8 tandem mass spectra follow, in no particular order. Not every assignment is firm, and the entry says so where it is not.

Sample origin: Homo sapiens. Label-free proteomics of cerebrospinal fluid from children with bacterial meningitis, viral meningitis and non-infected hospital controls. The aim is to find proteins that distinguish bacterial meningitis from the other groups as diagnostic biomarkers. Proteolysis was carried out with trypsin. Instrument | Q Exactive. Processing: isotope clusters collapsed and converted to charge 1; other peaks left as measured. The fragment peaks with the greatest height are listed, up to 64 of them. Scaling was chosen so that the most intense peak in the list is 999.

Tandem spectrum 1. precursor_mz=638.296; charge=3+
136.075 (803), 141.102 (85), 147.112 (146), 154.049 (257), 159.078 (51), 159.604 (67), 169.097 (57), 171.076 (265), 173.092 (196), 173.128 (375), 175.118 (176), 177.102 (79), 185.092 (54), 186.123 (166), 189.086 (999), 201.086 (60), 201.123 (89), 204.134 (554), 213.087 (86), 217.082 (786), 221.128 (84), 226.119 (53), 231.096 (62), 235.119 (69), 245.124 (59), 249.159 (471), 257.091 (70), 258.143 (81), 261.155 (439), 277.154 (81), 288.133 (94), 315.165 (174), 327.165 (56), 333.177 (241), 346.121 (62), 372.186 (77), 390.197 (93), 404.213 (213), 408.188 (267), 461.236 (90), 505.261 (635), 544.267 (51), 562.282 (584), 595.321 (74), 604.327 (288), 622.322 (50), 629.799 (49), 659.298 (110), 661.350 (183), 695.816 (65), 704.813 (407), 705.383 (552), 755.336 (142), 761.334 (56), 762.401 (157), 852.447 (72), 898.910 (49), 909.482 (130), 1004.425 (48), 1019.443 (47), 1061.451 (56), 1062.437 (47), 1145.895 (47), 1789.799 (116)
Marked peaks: 147.112 is y1, 204.134 is y2, 333.177 is y3, 404.213 is y4, 505.261 is y5, 604.327 is y6, 705.383 is y7, 852.447 is y8, 909.482 is y9, 217.082 is b2, 346.121 is b3, 761.334 is b6, 1004.425 is b8, 1061.451 is b9, 704.813 is b12++, 755.336 is b13++, 186.123 is y2-H2O, 315.165 is y3-H2O, 695.816 is b12-H2O++, 189.086 is a2, 173.092 is int(TA), 173.128 is int(TV-CO), 201.086 is int(AE), 201.123 is int(TV), 213.087 is int(ET-H2O), 231.096 is int(ET)
Assignment: SEETK[Carbamidomethyl]ENEGFTVTAEGK
Conf.: tentative, 45%
Alternative assignments: SEETKE[Carbamidomethyl]NEGFTVTAEGK (speculative, 20%); something else (speculative, 35%)
Localization is not certain.

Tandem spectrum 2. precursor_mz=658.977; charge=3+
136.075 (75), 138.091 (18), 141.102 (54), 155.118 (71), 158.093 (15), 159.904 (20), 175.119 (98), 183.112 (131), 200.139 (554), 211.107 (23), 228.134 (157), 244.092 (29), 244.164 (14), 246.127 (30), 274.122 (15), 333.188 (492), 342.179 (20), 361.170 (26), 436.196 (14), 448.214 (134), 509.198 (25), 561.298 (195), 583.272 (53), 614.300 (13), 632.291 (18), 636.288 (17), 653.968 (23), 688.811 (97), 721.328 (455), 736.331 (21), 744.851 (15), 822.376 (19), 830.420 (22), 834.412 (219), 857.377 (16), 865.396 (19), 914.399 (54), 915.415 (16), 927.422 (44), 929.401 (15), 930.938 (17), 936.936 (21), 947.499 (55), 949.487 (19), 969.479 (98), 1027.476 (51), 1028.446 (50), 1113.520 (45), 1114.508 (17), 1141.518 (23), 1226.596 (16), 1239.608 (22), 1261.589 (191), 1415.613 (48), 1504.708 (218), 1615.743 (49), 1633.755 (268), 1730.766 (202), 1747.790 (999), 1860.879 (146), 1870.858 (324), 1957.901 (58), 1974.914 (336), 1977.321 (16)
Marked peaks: 175.119 is y1, 333.188 is y3, 448.214 is y4, 561.298 is y5, 721.328 is y6, 361.170 is y6++, 834.412 is y7, 947.499 is y8, 1239.608 is y10, 688.811 is y11++, 1504.708 is y12, 1633.755 is y13, 1747.790 is y14, 583.272 is y14+++, 1860.879 is y15, 930.938 is y15++, 228.134 is b2, 342.179 is b3, 736.331 is b6, 1028.446 is b8, 1141.518 is b9, 158.093 is y1-NH3, 1615.743 is y13-H2O, 1730.766 is y14-NH3, 865.396 is y14-H2O++, 211.107 is b2-NH3, 200.139 is a2, 1113.520 is a9, 1974.914 is precursor, 244.092 is int(NE), 246.127 is int(LC[Carbamidomethyl]-CO), 274.122 is int(LC[Carbamidomethyl]), 509.198 is int(NEKD[Cation:Na]), 136.075 is Imm-Y
Assignment: NLNEKDYELLC[Carbamidomethyl]LDGTR plus a sodium ion in place of a proton (+21.982 Da), site not determined
Conf.: good, 90%
Alternative assignments: none found
Species: Homo sapiens

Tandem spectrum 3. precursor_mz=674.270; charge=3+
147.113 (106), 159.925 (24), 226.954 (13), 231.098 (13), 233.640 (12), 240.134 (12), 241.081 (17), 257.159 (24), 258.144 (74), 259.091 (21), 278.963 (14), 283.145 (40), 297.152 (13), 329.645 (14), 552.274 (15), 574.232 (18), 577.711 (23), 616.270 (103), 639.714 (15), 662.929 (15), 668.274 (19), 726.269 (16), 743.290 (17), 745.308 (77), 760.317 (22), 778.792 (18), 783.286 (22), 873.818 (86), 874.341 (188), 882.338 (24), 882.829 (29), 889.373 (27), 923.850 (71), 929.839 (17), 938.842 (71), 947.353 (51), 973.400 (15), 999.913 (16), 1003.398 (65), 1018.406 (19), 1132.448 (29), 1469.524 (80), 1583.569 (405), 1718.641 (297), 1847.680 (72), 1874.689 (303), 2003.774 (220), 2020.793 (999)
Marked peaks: 147.113 is y1, 552.274 is y4, 760.317 is y6, 889.373 is y7, 1018.406 is y8, 574.232 is y9++, 616.270 is b5, 745.308 is b6, 874.341 is b7, 1003.398 is b8, 1132.448 is b9, 1469.524 is b12, 1583.569 is b13, 873.818 is b14++, 1874.689 is b15, 257.159 is y2-H2O, 258.144 is y2-NH3, 743.290 is y6-NH3, 726.269 is b12-H2O++, 783.286 is b13-H2O++, 668.274 is precursor-H2O+++, 2020.793 is precursor, 231.098 is int(EE-CO), 241.081 is int(EE-H2O), 259.091 is int(EE)
Assignment: SQREDEEEEEGENYQK and a sodium ion in place of a proton (+21.982 Da), position not fixed by the fragments
Conf.: good, 90%
Alternative assignments: none found
Species: Homo sapiens

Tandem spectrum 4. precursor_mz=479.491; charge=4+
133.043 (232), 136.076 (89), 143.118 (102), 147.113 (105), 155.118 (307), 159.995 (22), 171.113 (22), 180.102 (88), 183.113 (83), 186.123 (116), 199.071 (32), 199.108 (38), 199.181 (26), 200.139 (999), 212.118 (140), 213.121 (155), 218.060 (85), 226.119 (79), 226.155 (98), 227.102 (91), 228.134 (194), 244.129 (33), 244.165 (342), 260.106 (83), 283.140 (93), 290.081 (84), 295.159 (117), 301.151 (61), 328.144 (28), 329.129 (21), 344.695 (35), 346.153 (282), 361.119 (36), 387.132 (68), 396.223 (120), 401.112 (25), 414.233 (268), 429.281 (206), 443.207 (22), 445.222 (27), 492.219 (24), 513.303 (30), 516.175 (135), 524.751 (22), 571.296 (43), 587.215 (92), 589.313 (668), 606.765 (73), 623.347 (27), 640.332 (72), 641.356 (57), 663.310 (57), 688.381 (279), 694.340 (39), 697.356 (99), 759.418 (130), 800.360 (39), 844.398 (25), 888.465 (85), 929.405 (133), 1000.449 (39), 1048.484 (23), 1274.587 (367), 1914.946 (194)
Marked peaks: none made
Assignment: unidentified

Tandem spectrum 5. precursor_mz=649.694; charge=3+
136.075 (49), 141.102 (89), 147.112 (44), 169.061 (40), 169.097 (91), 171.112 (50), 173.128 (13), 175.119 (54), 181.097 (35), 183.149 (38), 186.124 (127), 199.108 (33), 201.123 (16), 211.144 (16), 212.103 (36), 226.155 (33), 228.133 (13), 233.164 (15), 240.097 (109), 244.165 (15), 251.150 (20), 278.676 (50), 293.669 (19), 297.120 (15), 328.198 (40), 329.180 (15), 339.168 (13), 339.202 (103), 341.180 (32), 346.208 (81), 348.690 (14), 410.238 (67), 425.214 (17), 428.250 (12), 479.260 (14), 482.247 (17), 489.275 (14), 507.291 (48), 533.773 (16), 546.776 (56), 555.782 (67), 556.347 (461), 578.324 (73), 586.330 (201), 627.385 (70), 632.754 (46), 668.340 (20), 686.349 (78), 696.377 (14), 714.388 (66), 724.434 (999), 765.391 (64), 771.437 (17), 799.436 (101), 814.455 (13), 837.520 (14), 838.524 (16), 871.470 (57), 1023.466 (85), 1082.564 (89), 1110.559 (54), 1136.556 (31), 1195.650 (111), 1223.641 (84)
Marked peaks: 147.112 is y1, 346.208 is y3, 556.347 is y5, 278.676 is y5++, 627.385 is y6, 724.434 is y7, 837.520 is y8, 169.061 is b2, 240.097 is b3, 297.120 is b4, 425.214 is b5, 765.391 is b8, 482.247 is b10++, 1110.559 is b11, 555.782 is b11++, 1223.641 is b12, 696.377 is b14++, 201.123 is y2-NH3, 328.198 is y3-H2O, 329.180 is y3-NH3, 546.776 is b11-H2O++, 212.103 is a3, 1082.564 is a11, 1195.650 is a12, 141.102 is int(PA-CO), 169.097 is int(PA), 171.112 is int(PT-CO), 181.097 is int(PT-H2O), 183.149 is int(IP-CO), 186.124 is int(GK), 199.108 is int(PT), 211.144 is int(IP), 226.155 is int(KP), 339.202 is int(PIQ), 341.180 is int(PKD), 410.238 is int(APIQ), 507.291 is int(PAPIQ), 686.349 is int(PKDPTF)
Assignment: AN[Ammonia-loss]AGKPKDPTFIPAPIQAK
Conf.: fair, 75%
Alternative assignments: something else (speculative, 25%)

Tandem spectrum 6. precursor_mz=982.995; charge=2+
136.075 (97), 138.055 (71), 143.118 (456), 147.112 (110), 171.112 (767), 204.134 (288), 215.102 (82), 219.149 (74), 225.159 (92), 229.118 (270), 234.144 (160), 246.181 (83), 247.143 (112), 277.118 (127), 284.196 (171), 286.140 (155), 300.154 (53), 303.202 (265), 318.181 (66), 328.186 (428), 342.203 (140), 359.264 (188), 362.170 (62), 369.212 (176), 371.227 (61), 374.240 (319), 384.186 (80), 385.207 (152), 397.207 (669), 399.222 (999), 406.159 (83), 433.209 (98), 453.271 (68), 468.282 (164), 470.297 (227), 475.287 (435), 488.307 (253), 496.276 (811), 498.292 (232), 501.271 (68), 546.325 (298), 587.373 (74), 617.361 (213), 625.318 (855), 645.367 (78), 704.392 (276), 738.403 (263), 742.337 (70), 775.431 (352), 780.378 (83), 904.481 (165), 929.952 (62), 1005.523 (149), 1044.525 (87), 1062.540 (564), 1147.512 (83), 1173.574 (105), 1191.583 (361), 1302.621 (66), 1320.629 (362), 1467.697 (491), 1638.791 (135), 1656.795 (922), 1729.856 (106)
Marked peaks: none made
Assignment: no confident match

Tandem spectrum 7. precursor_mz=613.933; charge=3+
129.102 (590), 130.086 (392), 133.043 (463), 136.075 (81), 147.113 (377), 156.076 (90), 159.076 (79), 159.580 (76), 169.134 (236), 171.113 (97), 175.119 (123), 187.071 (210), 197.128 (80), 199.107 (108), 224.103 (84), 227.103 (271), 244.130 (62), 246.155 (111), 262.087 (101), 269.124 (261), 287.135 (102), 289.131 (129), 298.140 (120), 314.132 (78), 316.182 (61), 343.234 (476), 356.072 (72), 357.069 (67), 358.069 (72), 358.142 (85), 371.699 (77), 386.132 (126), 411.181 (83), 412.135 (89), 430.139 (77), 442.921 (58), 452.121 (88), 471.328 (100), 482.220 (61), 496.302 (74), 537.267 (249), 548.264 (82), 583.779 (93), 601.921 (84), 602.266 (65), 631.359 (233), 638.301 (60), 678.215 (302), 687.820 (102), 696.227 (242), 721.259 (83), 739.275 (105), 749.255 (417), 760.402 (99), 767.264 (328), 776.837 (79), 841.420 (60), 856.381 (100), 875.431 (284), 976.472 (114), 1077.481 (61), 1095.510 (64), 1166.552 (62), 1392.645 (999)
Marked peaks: 147.113 is y1, 343.234 is y3, 471.328 is y4, 631.359 is y5, 316.182 is y5++, 760.402 is y6, 875.431 is y7, 976.472 is y8, 537.267 is y9++, 1392.645 is y12, 776.837 is y13++, 187.071 is b2, 696.227 is b6, 767.264 is b7, 129.102 is y1-H2O, 130.086 is y1-NH3, 371.699 is y6-H2O++, 687.820 is y12-H2O++, 430.139 is b4-H2O, 678.215 is b6-H2O, 749.255 is b7-H2O, 159.076 is a2, 169.134 is int(PV-CO), 171.113 is int(PT-CO), 197.128 is int(PV), 199.107 is int(PT), 262.087 is int(TC[Carbamidomethyl]), 289.131 is int(C[Carbamidomethyl]K), 314.132 is int(PTD), 133.043 is Imm-C(cam)
Assignment: EGTC[Carbamidomethyl]PEAPTDEC[Carbamidomethyl]KPVK and a sodium ion in place of a proton (+21.982 Da), position not fixed by the fragments
Conf.: good, 90%
Alternative assignments: none found
Species: Homo sapiens

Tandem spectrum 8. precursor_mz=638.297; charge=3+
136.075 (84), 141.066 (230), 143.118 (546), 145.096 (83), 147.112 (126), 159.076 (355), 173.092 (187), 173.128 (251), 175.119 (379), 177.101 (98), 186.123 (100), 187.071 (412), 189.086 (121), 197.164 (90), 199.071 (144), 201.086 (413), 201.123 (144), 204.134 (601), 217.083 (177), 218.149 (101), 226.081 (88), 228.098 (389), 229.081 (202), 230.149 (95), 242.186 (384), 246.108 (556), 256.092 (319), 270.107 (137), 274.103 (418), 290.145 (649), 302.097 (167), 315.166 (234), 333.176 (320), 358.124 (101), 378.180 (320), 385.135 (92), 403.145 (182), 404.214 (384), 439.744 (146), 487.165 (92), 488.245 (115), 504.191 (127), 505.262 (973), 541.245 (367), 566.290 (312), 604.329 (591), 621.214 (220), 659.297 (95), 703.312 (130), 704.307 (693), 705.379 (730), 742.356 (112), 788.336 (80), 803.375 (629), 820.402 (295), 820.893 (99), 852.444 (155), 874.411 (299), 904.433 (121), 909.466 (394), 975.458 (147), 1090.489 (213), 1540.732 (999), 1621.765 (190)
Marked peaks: 147.112 is y1, 204.134 is y2, 333.176 is y3, 404.214 is y4, 505.262 is y5, 604.329 is y6, 705.379 is y7, 852.444 is y8, 909.466 is y9, 820.402 is y15++, 274.103 is b2, 403.145 is b3, 504.191 is b4, 186.123 is y2-H2O, 315.166 is y3-H2O, 1621.765 is y15-H2O, 256.092 is b2-H2O, 385.135 is b3-H2O, 246.108 is a2
Assignment: [Carbamidomethyl]-SEETKENEGFTVTAEGK
Conf.: tentative, 60%
Alternative assignments: SE[Carbamidomethyl]ETKENEGFTVTAEGK (speculative, 10%); something else (speculative, 30%)
Localization is not certain.